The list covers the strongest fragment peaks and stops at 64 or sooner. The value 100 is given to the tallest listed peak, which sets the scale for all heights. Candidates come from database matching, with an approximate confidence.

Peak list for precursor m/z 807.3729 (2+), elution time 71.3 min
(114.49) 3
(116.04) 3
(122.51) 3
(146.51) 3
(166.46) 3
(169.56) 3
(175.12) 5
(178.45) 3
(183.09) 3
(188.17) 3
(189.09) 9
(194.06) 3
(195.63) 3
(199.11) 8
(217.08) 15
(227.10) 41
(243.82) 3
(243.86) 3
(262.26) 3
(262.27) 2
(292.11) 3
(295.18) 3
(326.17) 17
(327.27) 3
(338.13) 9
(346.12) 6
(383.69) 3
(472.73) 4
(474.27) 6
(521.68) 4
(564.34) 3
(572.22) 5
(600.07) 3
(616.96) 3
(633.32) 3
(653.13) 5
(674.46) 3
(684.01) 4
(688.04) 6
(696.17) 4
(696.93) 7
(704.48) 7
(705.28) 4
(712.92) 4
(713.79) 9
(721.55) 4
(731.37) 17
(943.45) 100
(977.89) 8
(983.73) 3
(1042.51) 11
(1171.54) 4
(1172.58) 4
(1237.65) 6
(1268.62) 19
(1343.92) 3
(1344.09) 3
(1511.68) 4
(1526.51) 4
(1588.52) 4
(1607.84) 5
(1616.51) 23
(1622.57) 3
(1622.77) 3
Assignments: 175.12 = y1 +R | 474.27 = y4 +GLQ(deam) | 731.37 = y6 +QE | 943.45 = y8 +PD | 1042.51 = y9 +V | 1171.54 = y10 +E | 1268.62 = y11 +P | 217.08 = b2 +SE | 346.12 = b3 +E | 572.22 = b5 +PE | 189.09 = a2 | 199.11 = int EP-CO | 227.10 = int EP | 326.17 = int PEV
Potential peptides:
1. SEEPEVPDQEGLQ(deam)R, probability 0.95
Calculated monoisotopic mass: 1612.7217 Da; Error: +5.9 ppm; Explained intensity: 55%; Backbone bonds with an ion: 8 of 13; From protein: Protein spinster homolog 1 (SPNS1, Q9H2V7); Organism: Homo sapiens; Order not shown by the fragments: S1-E2, P7-D8, Q9-E10, G11-Q13

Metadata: Origin (species): Homo sapiens. enzyme=trypsin. MS/MS fragmentation: HCD.